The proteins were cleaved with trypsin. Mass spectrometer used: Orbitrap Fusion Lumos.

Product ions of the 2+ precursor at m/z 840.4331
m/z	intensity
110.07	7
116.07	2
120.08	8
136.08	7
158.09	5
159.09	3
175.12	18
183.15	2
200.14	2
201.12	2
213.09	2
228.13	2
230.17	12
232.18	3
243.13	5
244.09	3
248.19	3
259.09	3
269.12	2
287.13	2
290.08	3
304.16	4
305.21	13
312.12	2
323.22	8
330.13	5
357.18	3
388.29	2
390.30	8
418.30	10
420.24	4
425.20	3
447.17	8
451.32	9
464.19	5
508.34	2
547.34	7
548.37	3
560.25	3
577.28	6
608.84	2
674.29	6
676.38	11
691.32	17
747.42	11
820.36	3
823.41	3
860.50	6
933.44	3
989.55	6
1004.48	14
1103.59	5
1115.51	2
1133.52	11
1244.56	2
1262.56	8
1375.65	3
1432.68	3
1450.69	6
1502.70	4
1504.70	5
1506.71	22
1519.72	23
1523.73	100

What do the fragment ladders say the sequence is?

Precursor m/z 840.4331 at 2+ works out to 1678.852 Da neutral mass.

The y ladder begins at 19.018 (water plus a proton) and is read from the C-terminus:
y1 175.12: +156.10 = R
y2 304.16: +129.04 = E
y3 464.19: +160.03 = C(+57.02)
y4 577.28: +113.09 = L/I
y5 691.32: +114.04 = N
y6 820.36: +129.04 = E
y7 933.44: +113.08 = L/I
y8 1004.48: +71.04 = A
y9 1133.52: +129.04 = E
y10 1262.56: +129.04 = E
MH+ - last y ion: 417.30 = L/I with the terminal +304.21

For the b series, read from the N-terminus and start from a proton (1.007):
b1 418.30: +417.29 = L/I with the terminal +304.21
b2 547.34: +129.04 = E
b3 676.38: +129.04 = E
b4 747.42: +71.04 = A
b5 860.50: +113.08 = L/I
b6 989.55: +129.05 = E
b7 1103.59: +114.04 = N

The spectrum matches [TMTpro]-LEEALENLC[Carbamidomethyl]ER, whose calculated mass is 1678.852 Da. Caveat: nothing in these steps tells L from I.

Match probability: 99%
Matched peaks: 158.09 y1-NH3; 175.12 y1; 287.13 y2-NH3; 304.16 y2; 305.21 tag ion; 312.12 int EEA-H2O; 330.13 int EEA; 357.18 int LEN; 390.30 a1; 418.30 b1; 447.17 y3-NH3; 464.19 y3; 547.34 b2; 560.25 y4-NH3; 577.28 y4; 674.29 y5-NH3; 676.38 b3; 691.32 y5; 747.42 b4; 820.36 y6; 860.50 b5; 933.44 y7; 989.55 b6; 1004.48 y8; 1103.59 b7; 1115.51 y9-H2O; 1133.52 y9; 1244.56 y10-H2O; 1262.56 y10